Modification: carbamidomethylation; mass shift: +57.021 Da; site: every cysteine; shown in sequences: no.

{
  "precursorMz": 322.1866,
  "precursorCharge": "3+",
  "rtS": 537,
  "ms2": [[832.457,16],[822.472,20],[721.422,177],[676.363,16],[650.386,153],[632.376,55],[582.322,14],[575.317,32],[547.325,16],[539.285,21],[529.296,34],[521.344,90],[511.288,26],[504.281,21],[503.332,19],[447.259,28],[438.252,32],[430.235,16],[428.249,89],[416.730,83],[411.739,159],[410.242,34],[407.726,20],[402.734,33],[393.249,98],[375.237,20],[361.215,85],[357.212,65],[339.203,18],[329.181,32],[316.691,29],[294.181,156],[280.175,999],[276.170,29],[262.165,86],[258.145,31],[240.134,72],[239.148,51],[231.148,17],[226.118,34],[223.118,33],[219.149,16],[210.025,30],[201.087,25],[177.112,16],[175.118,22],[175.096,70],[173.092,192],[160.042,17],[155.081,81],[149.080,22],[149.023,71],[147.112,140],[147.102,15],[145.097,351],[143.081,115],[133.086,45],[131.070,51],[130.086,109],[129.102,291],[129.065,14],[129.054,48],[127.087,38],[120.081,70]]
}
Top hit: KDIFKADK (98%)
Bond coverage: 5 of 7; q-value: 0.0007; From protein: Cation-independent mannose-6-phosphate receptor (Igf2r, Q07113); Taxon: Mus musculus; Precursor neutral mass: 963.538 Da
Assignments:
mz,ion
129.102,y1-H2O
721.422,y6
147.112,y1
130.086,y1-NH3
361.215,y6^2
120.081,Imm-F
357.212,b3
632.376,b5
226.118,b2-H2O
316.691,b5^2
504.281,b4
339.203,b3-H2O

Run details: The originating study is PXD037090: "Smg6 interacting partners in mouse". Biological source: Mus musculus. The digestion used trypsin. MS/MS on LTQ Orbitrap Elite, fragmentation by HCD.